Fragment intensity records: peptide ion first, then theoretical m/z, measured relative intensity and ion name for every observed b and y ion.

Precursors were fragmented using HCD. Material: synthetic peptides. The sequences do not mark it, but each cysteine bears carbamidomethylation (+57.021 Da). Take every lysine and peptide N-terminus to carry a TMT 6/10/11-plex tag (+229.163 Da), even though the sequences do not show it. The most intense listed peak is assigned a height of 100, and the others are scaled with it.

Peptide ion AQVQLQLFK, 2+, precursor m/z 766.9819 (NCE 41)
301.207 74 b1
376.276 23 y1
429.266 100 b2
523.344 15 y2
528.334 38 b3
636.428 6 y3
656.393 41 b4
764.487 2 y4
769.477 9 b5

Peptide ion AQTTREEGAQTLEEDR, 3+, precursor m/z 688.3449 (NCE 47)
175.119 100 y1
290.146 42 y2
301.207 20 b1
394.235 5 b5 2+
419.188 18 y3
429.266 24 b2
523.277 6 b7 2+
530.314 15 b3
548.231 11 y4
551.788 12 b8 2+
587.307 16 b9 2+
631.361 10 b4
651.336 20 b10 2+
661.315 10 y5
701.860 8 b11 2+
762.363 13 y6
961.458 3 y8
1018.480 12 y9
1276.565 4 y11

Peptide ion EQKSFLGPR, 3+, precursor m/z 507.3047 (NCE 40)
175.119 76 y1
272.172 17 y2
329.193 21 y3
359.213 27 b1
422.768 17 b3 2+
442.277 16 y4
466.284 60 b4 2+
517.321 15 y7 2+
539.818 100 b5 2+
581.351 34 y8 2+
589.346 12 y5
596.361 38 b6 2+
624.871 51 b7 2+
676.378 19 y6

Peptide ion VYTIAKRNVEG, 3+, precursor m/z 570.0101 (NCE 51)
329.239 87 b1
492.302 86 b2
567.868 6 b6 2+
574.294 11 y5
593.350 100 b3
706.434 27 b4
777.471 21 b5
1002.589 7 y7
1115.673 5 y8
1216.721 3 y9
1379.784 8 y10

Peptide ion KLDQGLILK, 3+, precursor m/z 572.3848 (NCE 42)
294.218 12 b1 2+
350.760 4 b2 2+
376.276 49 y1
408.273 100 b3 2+
472.302 16 b4 2+
489.360 49 y2
500.813 50 b5 2+
557.355 43 b6 2+
587.428 7 b1
602.444 23 y3
613.897 17 b7 2+
670.439 3 b8 2+
700.512 2 b2
715.528 5 y4
772.549 10 y5
815.539 8 b3
900.608 9 y6
943.598 3 b4
1000.619 7 b5
1015.635 3 y7
1113.703 6 b6
1128.719 2 y8
1226.787 3 b7

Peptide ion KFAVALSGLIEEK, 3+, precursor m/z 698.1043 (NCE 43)
294.218 9 b1 2+
367.752 24 b2 2+
376.276 35 y1
403.270 85 b3 2+
452.805 81 b4 2+
488.323 100 b5 2+
505.318 33 y2
544.865 32 b6 2+
587.428 11 b1
588.381 22 b7 2+
616.892 28 b8 2+
634.361 44 y3
673.434 6 b9 2+
734.497 6 b2
747.445 23 y4
805.534 12 b3
860.529 4 y5
904.602 11 b4
917.551 7 y6
975.639 10 b5
1004.583 10 y7
1088.723 3 b6
1117.667 3 y8
1175.755 2 b7
1188.704 3 y9
1232.777 4 b8
1345.861 1 b9

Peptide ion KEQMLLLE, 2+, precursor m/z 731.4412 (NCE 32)
148.060 2 y1
261.145 7 y2
488.289 37 b4 2+
544.831 92 b5 2+
601.373 100 b6 2+
657.915 31 b7 2+
716.471 1 b2
844.529 2 b3
975.570 3 b4
1088.654 4 b5
1201.738 2 b6

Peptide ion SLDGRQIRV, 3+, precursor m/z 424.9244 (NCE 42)
118.086 7 y1
274.187 17 y2
317.202 100 b1
364.730 60 y6 2+
379.722 37 b5 2+
387.271 20 y3
430.286 53 b2
443.751 17 b6 2+
515.330 27 y4
545.313 100 b3
602.335 10 b4

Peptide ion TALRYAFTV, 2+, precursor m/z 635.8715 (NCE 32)
118.086 10 y1
219.134 67 y2
331.218 26 b1
336.224 44 b4 2+
366.202 7 y3
402.255 17 b2
417.755 15 b5 2+
453.274 27 b6 2+
515.339 15 b3
526.808 50 b7 2+
577.332 100 b8 2+
671.440 6 b4
756.404 6 y6
869.488 8 y7
940.525 23 y8
1052.609 9 b7

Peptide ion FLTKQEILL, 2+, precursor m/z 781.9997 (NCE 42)
245.186 4 y2
377.239 36 b1
474.818 14 b4 2+
490.323 21 b2
538.847 22 b5 2+
591.370 13 b3
603.368 100 b6 2+
615.371 3 y5
659.910 15 b7 2+
716.452 9 b8 2+
972.629 3 y6
1073.677 5 y7
1186.761 4 y8

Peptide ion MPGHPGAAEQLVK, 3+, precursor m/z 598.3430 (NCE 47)
326.676 50 b4 2+
361.211 100 b1
375.202 5 b5 2+
376.276 84 y1
403.713 41 b6 2+
439.231 17 b7 2+
458.263 10 b2
474.750 6 b8 2+
475.344 51 y2
515.285 92 b3
539.271 6 b9 2+
588.428 25 y3
652.344 54 b4
716.487 8 y4
845.529 5 y5
916.567 4 y6